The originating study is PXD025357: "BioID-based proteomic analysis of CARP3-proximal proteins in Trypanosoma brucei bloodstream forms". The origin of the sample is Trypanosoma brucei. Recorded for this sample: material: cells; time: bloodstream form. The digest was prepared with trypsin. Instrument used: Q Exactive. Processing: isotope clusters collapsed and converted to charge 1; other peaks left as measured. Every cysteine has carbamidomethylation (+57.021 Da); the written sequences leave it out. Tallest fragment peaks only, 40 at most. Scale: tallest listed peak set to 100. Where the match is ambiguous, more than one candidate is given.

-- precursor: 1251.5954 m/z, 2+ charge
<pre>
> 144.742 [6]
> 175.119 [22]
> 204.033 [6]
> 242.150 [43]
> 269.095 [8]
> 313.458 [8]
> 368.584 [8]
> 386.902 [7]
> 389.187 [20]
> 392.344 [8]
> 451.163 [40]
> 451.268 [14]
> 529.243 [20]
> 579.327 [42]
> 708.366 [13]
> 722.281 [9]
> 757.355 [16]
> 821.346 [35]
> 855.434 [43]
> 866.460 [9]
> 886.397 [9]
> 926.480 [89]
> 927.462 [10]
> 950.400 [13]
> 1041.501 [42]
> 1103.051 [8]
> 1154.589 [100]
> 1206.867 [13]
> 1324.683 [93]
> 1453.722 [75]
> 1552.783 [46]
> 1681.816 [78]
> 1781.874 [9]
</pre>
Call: AGLM[+15.9949]GM[+15.9949]EVEVEGILDAFEQYLR
Assignment confidence: very strong
Mods: oxidation on M4 and oxidation on M6 | Monoisotopic mass: 2501.1818 Da | Mass error: -2.2 ppm | Matched intensity: 85% | Bond coverage: 15 of 21 | Protein: Sodium stibogluconate resistance protein (Tb07.27E10.660, Q57ZF5) | Location: 197-218
Fragment ions: 175.119 -> y1 | 242.150 -> b3 | 389.187 -> b4 | 451.268 -> y3 | 529.243 -> b6-CH4SO | 579.327 -> y4 | 708.366 -> y5 | 722.281 -> b7 | 757.355 -> b8-CH4SO | 821.346 -> b8 | 855.434 -> y6 | 886.397 -> b9-CH4SO | 926.480 -> y7 | 950.400 -> b9 | 1041.501 -> y8 | 1154.589 -> y9 | 1324.683 -> y11 | 1453.722 -> y12 | 1552.783 -> y13 | 1681.816 -> y14